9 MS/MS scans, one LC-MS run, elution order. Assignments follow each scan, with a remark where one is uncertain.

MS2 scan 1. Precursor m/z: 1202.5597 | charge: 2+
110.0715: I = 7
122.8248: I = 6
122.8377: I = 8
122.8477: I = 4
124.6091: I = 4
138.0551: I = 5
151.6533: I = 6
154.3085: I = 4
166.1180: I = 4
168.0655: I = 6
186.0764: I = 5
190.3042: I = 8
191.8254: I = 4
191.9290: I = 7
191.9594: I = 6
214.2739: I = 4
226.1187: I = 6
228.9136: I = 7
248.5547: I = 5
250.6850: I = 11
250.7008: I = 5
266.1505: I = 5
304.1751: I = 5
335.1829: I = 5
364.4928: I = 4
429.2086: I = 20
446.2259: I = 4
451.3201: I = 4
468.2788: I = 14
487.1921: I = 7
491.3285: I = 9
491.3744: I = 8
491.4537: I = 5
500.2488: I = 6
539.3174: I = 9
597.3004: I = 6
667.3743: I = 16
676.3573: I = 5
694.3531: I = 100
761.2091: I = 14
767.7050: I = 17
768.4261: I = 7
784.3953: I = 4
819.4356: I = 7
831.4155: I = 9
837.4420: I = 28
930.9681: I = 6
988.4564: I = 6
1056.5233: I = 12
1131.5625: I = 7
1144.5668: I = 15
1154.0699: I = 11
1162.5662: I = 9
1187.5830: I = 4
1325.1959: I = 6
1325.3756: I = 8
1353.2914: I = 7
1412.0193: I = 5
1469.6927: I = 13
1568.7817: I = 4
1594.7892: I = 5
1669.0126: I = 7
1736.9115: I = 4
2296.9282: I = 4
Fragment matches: 429.2086 y4 | 500.2488 y5 | 597.3004 y6 | 694.3531 y7 | 831.4155 y8 | 1056.5233 y10 | 1187.5830 y11 | 1469.6927 y14 | 468.2788 b1 | 539.3174 b2 | 667.3743 b3 | 768.4261 b4 | 988.4564 b15(2+) | 837.4420 b5-H3PO4 | 226.1187 int. PQ | 266.1505 int. PPA | 110.0715 imm(H)
Sequences that fit:
#1 (tmtpro)-YAQTS(ph)PQGMPQHPPAPQGQ - very high, 99%
Explained intensity: 47%

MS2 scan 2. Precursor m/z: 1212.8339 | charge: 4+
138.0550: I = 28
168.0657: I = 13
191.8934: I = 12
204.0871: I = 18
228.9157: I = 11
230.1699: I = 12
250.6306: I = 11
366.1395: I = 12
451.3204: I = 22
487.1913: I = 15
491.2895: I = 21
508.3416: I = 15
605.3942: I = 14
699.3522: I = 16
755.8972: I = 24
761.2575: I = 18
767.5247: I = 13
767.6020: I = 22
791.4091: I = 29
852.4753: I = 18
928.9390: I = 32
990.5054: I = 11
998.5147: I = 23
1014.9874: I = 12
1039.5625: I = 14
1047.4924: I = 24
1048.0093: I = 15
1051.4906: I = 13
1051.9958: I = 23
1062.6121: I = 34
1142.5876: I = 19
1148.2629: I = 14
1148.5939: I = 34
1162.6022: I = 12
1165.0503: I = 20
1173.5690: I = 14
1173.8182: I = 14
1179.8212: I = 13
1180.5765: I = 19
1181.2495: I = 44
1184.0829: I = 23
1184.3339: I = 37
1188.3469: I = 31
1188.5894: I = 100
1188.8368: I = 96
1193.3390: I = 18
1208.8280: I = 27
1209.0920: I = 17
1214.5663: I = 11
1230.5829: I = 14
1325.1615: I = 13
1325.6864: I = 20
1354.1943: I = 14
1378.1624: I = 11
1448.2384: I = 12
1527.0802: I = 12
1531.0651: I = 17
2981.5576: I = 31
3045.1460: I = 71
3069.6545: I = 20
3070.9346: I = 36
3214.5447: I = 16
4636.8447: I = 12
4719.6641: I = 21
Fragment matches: 451.3204 y1 | 852.4753 y5 | 1062.6121 y7 | 1039.5625 b6 | 699.3522 b9(2+) | 755.8972 b10(2+) | 791.4091 b11(2+) | 928.9390 b13(2+) | 1051.4906 b16(2+) | 1378.1624 b22(2+) | 998.5147 y15-H3PO4(2+) | 1162.6022 y18-H3PO4(2+) | 1188.3469 precursor-H3PO4(4+) | 1051.9958 b16(2+) iso1 | 1188.5894 precursor-H3PO4(4+) iso1 | 1188.8368 precursor-H3PO4(4+) iso2
Sequences that fit:
#1 (tmtpro)-QRPHESPC(cam)TLAC(cam)DTSGPEVSQIPC(cam)RPQ(deam)PQS(ph)PLGSQEK(tmtpro) - very low, 30%
#2 (tmtpro)-QRPHESPC(cam)TLAC(cam)DTSGPEVSQIPC(cam)RPQPQ(deam)S(ph)PLGSQEK(tmtpro) - very low, 30%
#3 (tmtpro)-QRPHESPC(cam)TLAC(cam)DTSGPEVSQIPC(cam)RPQPQS(ph)PLGSQEK(tmtpro) picked at isotope +1 - very low, 25%
Either deamidation, or the instrument picked a heavier isotope.

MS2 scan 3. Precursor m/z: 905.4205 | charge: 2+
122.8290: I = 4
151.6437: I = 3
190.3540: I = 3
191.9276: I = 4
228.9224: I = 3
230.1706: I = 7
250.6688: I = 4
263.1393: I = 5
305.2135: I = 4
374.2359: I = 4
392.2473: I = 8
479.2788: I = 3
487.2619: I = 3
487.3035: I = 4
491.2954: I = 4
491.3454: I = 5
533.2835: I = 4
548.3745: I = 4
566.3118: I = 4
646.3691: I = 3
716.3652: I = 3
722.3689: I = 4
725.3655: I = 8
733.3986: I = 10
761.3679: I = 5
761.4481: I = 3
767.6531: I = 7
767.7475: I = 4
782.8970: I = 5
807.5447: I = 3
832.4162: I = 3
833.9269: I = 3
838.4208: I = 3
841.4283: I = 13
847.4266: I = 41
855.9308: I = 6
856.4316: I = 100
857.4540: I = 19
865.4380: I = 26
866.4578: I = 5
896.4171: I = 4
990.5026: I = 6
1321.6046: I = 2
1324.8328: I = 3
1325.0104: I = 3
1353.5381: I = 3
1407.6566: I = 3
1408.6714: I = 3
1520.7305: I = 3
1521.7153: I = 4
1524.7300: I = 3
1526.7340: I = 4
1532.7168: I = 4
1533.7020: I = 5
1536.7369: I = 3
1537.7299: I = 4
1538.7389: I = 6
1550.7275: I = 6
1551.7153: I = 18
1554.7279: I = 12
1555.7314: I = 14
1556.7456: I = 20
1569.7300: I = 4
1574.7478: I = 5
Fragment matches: 263.1393 y2 | 533.2835 y4 | 646.3691 y5 | 733.3986 y6 | 990.5026 y8 | 392.2473 b1 | 479.2788 b2 | 566.3118 b3 | 722.3689 b5-H3PO4 | 725.3655 b11-H3PO4(2+) | 856.4316 precursor-H3PO4(2+) | 896.4171 precursor-H2O(2+) | 305.2135 tag ion
Sequences that fit:
#1 (tmtpro)-SSSS(ph)SQESLNRPF - low, 45%
#2 (tmtpro)-SSSSS(ph)QESLNRPF - low, 45%
Positional isomers that this scan does not fully resolve.

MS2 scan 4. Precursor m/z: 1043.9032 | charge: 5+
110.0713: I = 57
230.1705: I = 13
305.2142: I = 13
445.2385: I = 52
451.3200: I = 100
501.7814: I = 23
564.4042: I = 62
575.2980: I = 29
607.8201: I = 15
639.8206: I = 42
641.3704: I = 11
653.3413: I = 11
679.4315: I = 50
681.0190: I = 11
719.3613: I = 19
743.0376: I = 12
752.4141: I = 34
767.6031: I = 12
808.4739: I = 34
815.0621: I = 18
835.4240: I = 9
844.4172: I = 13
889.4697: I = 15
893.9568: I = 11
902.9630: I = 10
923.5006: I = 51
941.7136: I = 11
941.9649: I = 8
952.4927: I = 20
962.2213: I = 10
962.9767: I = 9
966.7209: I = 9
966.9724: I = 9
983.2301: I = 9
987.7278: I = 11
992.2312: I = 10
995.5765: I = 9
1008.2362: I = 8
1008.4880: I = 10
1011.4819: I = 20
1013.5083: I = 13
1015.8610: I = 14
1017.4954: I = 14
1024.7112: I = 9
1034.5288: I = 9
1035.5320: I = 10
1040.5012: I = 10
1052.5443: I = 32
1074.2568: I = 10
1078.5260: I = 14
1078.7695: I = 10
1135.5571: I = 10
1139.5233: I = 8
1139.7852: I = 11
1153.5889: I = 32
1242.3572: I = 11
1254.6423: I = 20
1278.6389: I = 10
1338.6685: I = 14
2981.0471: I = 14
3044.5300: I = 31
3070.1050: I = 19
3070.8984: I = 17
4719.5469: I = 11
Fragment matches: 451.3200 y1 | 564.4042 y2 | 679.4315 y3 | 808.4739 y4 | 923.5006 y5 | 1052.5443 y6 | 1153.5889 y7 | 1254.6423 y8 | 653.3413 b4 | 752.4141 b5 | 889.4697 b6 | 445.2385 b6(2+) | 501.7814 b7(2+) | 575.2980 b8(2+) | 1278.6389 b9 | 639.8206 b9(2+) | 902.9630 b14(2+) | 952.4927 b15(2+) | 681.0190 b16(3+) | 1078.5260 b17(2+) | 719.3613 b17(3+) | 743.0376 b18(3+) | 1034.5288 y6-H2O | 1338.6685 y9-NH3 | 844.4172 b13-H2O(2+) | 893.9568 b14-H2O(2+) | 1040.5012 precursor-NH3(5+) | 110.0713 imm(H) | 305.2142 tag ion | 1035.5320 y6-H2O iso1
Sequences that fit:
#1 (tmtpro)-SSSSVHLM(ox)EPQTTVVHN(deam)AT(ph)DGIK(tmtpro)GSTESC(cam)NTTTEDEDLK(tmtpro) - very low, 25%
#2 (tmtpro)-SSSSVHLM(ox)EPQTTVVHNATDGIK(tmtpro)GS(ph)TESC(cam)NTTTEDEDLK(tmtpro) picked at isotope +1 - very low, 10%
#3 (tmtpro)-SSSSVHLM(ox)EPQTTVVHNATDGIK(tmtpro)GSTES(ph)C(cam)NTTTEDEDLK(tmtpro) picked at isotope +1 - very low, 10%
#4 (tmtpro)-SSSSVHLM(ox)EPQT(ph)TVVHNATDGIK(tmtpro)GSTESC(cam)NTTTEDEDLK(tmtpro) picked at isotope +1 - very low, 10%

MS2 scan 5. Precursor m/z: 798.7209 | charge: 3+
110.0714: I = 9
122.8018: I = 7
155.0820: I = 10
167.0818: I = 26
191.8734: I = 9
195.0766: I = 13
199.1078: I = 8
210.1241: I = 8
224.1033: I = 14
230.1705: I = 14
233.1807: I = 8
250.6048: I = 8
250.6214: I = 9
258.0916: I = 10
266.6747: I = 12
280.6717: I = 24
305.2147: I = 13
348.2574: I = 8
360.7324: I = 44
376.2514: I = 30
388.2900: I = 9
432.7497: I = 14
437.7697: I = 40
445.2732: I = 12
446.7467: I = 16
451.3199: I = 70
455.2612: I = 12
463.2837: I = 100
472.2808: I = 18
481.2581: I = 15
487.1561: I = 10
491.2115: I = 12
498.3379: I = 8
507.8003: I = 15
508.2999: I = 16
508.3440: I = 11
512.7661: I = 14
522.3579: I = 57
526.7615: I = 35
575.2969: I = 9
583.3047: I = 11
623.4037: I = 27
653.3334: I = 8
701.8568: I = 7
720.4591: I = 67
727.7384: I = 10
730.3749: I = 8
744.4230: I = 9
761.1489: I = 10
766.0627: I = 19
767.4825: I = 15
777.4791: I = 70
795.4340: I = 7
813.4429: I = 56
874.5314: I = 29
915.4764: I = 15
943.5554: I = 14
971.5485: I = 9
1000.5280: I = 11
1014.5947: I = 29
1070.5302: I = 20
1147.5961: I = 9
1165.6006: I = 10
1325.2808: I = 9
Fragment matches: 451.3199 y1 | 522.3579 y2 | 623.4037 y3 | 720.4591 y4 | 360.7324 y4(2+) | 777.4791 y5 | 874.5314 y6 | 437.7697 y6(2+) | 376.2514 b1 | 463.2837 b2 | 744.4230 b5 | 943.5554 y7-H3PO4 | 472.2808 y7-H3PO4(2+) | 1014.5947 y8-H3PO4 | 507.8003 y8-H3PO4(2+) | 445.2732 b2-H2O | 813.4429 b6-H3PO4 | 1070.5302 b8-H3PO4 | 348.2574 a1 | 155.0820 int. PG | 199.1078 int. PT | 258.0916 int. PC(cam) | 305.2147 tag ion | 508.2999 y8-H3PO4(2+) iso1
Sequences that fit:
#1 (tmtpro)-ASPPSS(ph)PC(cam)LAS(ph)PGPTAK(tmtpro) picked at isotope +1 - very high, 98%
Explained intensity: 61%

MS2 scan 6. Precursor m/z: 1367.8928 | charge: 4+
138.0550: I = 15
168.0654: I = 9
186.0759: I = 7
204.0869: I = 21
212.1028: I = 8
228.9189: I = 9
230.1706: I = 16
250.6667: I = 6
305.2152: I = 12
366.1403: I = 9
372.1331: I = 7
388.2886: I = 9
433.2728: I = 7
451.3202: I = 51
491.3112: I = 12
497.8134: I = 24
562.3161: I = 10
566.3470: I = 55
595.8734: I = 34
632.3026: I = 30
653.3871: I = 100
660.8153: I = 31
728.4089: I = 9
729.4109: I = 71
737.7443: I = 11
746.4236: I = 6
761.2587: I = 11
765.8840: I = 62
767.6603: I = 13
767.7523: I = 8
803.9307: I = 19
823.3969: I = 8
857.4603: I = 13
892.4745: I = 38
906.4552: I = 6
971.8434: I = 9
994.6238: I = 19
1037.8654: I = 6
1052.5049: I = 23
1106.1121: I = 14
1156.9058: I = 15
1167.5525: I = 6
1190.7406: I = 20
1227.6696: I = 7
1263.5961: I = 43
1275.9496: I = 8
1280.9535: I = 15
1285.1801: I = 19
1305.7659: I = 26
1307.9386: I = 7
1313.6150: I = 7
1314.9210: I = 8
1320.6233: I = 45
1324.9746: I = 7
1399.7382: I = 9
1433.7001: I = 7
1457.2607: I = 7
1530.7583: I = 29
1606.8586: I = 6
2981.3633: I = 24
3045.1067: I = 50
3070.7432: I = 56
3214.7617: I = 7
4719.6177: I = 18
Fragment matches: 451.3202 y1 | 566.3470 y2 | 729.4109 y3 | 892.4745 y4 | 1052.5049 y5 | 1263.5961 y7 | 632.3026 y7(2+) | 1320.6233 y8 | 660.8153 y8(2+) | 1433.7001 y9 | 1530.7583 y10 | 765.8840 y10(2+) | 823.3969 y11(2+) | 433.2728 b1 | 562.3161 b2 | 994.6238 b3 | 497.8134 b3(2+) | 1190.7406 b5 | 595.8734 b5(2+) | 1305.7659 b6 | 653.3871 b6(2+) | 746.4236 b8(2+) | 1606.8586 b9 | 803.9307 b9(2+) | 1106.1121 b12(2+) | 737.7443 b12(3+) | 212.1028 int. PN | 372.1331 int. PNC(cam) | 305.2152 tag ion
Sequences that fit:
#1 (tmtpro)-QEK(tmtpro)PVN(deam)GEDK(tmtpro)GDS(ph)GVDTQNSEGNADEEDPLGPNC(cam)YYDK(tmtpro) - high, 90%
Explained intensity: 64%

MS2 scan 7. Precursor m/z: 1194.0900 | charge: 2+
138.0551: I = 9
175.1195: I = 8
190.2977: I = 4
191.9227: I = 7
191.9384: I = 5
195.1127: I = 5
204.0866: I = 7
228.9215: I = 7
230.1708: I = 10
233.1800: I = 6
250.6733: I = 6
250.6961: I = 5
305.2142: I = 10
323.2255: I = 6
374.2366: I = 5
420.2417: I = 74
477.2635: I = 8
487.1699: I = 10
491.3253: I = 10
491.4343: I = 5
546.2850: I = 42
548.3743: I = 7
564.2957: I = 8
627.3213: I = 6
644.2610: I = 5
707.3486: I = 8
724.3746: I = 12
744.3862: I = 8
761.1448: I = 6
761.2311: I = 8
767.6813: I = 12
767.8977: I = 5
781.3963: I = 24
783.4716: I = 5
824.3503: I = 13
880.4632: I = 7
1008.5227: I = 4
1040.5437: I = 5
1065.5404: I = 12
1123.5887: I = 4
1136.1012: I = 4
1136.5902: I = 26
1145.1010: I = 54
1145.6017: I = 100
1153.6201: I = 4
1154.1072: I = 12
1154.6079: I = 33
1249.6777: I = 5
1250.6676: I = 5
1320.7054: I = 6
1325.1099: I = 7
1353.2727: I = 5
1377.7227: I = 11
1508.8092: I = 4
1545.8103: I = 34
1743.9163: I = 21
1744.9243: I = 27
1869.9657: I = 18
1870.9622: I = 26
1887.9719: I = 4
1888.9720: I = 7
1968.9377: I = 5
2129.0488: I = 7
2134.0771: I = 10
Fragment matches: 175.1195 y1 | 627.3213 y7 | 724.3746 y8 | 781.3963 y9 | 880.4632 y10 | 1008.5227 y12 | 1065.5404 y13 | 1136.5902 y14 | 1320.7054 y16 | 1377.7227 y17 | 1545.8103 y19 | 1743.9163 y21 | 420.2417 b1 | 477.2635 b2 | 644.2610 b3 | 707.3486 y8-NH3 | 1869.9657 y23-H3PO4 | 546.2850 b3-H3PO4 | 744.3862 b5-H3PO4 | 824.3503 b5-H2O | 1040.5437 b9-H3PO4 | 1153.6201 b10-H3PO4 | 1508.8092 b15-H3PO4 | 1145.1010 precursor-H3PO4(2+) | 195.1127 int. PP | 305.2142 tag ion | 1145.6017 precursor-H3PO4(2+) iso1 | 1744.9243 y21 iso1 | 1870.9622 y23-H3PO4 iso1
Sequences that fit:
#1 (tmtpro)-N(deam)GS(ph)PTPAGALAGGAVGPPGGPGSR - high, 90%
Explained intensity: 69%

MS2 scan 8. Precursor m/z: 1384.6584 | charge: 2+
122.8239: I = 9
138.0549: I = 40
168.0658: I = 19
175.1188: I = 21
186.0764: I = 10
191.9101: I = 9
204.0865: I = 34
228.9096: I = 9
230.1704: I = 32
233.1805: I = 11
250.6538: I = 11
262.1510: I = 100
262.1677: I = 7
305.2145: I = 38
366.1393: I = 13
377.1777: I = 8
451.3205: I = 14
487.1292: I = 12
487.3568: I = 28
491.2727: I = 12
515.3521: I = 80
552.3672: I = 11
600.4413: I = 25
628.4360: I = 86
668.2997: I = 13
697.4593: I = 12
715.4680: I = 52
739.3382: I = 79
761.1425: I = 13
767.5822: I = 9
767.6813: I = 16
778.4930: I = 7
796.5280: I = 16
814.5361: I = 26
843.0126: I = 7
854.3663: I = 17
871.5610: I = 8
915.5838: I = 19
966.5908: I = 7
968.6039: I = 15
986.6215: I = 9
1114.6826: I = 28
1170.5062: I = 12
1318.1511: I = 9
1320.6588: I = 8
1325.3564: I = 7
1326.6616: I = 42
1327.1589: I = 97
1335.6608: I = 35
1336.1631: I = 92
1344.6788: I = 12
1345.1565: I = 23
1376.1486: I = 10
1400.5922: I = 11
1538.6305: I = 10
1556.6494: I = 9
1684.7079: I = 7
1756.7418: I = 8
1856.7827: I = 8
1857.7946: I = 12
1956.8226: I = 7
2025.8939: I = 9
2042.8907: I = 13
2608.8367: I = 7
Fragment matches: 175.1188 y1 | 262.1510 y2 | 377.1777 y3 | 668.2997 y5 | 739.3382 y6 | 854.3663 y7 | 1170.5062 y10 | 1400.5922 y12 | 515.3521 b2 | 628.4360 b3 | 715.4680 b4 | 814.5361 b5 | 915.5838 b6 | 986.6215 b7 | 1114.6826 b8 | 1556.6494 y14-H3PO4 | 1684.7079 y15-H3PO4 | 1856.7827 y17-H3PO4 | 2042.8907 y19-H3PO4 | 697.4593 b4-H2O | 796.5280 b5-H2O | 968.6039 b7-H2O | 487.3568 a2 | 600.4413 a3 | 1335.6608 precursor-H3PO4(2+) | 1376.1486 precursor-NH3(2+) | 305.2145 tag ion | 1336.1631 precursor-H3PO4(2+) iso1 | 1857.7946 y17-H3PO4 iso1
Sequences that fit:
#1 (tmtpro)-PLISVTAQSS(ph)TESTQDAYQDSR - low, 55%
#2 (tmtpro)-PLISVTAQS(ph)STESTQDAYQDSR - low, 40%
Positional isomers that this scan does not fully resolve.

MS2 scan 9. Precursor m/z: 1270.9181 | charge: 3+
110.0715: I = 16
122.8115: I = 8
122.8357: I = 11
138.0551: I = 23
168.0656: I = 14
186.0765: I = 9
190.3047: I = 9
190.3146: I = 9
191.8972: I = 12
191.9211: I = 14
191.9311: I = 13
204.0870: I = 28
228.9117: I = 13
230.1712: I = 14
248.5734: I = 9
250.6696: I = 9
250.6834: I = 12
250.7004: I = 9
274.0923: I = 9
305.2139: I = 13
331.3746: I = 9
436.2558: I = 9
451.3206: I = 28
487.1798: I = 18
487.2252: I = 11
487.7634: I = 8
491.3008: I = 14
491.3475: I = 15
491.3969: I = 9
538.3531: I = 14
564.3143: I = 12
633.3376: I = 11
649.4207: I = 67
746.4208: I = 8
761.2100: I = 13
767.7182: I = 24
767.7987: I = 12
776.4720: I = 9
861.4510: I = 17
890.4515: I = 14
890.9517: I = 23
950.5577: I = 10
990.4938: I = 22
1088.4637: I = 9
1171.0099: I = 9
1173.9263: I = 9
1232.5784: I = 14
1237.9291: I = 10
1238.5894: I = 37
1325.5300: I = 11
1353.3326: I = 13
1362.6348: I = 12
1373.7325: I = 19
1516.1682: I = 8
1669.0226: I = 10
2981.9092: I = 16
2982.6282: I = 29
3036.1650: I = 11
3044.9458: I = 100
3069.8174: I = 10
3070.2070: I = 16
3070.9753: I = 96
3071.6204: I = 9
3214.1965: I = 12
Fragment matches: 451.3206 y1 | 649.4207 y3 | 950.5577 y6 | 1373.7325 y9 | 890.4515 y13(2+) | 436.2558 b1 | 564.3143 b2 | 1088.4637 b6 | 633.3376 b3-H3PO4 | 746.4208 b4-H3PO4 | 861.4510 b5-H3PO4 | 990.4938 b6-H3PO4 | 110.0715 imm(H) | 305.2139 tag ion | 890.9517 y13(2+) iso1
Sequences that fit:
#1 (tmtpro)-MQS(ph)LDEPWTEEEGDGPDHPYYN(deam)SVPTK(tmtpro) - high, 90%
Explained intensity: 25%

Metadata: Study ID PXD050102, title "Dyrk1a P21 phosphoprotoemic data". The sample derives from Mus musculus. The sample: material: whole brain; time: postnatal day 21; extract: phosphopeptide immunoaffinity enrichment. The protease used was trypsin. Mass spectrometer: Orbitrap Fusion. Fragmentation method: HCD.